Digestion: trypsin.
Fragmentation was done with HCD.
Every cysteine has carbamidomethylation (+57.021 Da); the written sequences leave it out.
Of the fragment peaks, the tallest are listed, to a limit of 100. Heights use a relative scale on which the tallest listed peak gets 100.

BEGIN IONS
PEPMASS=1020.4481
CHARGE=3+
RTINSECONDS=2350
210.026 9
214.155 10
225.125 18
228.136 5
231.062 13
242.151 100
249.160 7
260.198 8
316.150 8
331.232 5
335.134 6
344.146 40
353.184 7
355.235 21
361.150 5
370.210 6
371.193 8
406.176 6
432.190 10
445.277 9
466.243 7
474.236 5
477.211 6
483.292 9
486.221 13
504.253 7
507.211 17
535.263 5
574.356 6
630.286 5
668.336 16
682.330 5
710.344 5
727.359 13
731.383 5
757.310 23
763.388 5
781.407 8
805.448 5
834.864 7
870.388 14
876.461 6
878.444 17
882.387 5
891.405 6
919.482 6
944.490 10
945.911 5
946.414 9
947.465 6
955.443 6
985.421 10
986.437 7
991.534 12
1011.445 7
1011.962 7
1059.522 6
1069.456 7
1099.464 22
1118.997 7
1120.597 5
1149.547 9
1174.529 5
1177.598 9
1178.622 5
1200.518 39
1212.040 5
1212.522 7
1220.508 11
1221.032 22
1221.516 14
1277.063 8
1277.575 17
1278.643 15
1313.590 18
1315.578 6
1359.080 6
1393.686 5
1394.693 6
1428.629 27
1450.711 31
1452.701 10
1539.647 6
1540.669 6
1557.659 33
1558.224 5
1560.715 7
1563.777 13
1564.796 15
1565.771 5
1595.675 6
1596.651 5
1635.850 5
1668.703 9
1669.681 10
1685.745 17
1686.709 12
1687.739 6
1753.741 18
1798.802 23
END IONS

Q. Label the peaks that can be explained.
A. 466.243 y4+ | 668.336 y6+ | 781.407 y7+ | 944.490 y8+ | 1059.522 y9+ | 1174.529 y10+ | 1595.675 y13+ | 1753.741 y15+ | 945.911 y16++ | 1011.445 y17++ | 1220.508 y21++ | 1277.063 y22++ | 231.062 b2+ | 344.146 b3+ | 507.211 b4+ | 316.150 a3+ | 946.414 y16++ isotope | 1277.575 y22++ isotope

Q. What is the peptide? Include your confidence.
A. {"DDLYIGFVDMHGTNFCDDYITTGYAR": "99%"}
Likely also present: GYNAALGDTWIFNINTNR, charge 2, m/z 1020.51; its peaks: 335.134 b3+ | 406.176 b4+ | 477.211 b5+ | 504.253 y4+ | 731.383 y6+ | 878.444 y7+ | 991.534 y8+ | 1393.686 y11+ | 1450.711 y12+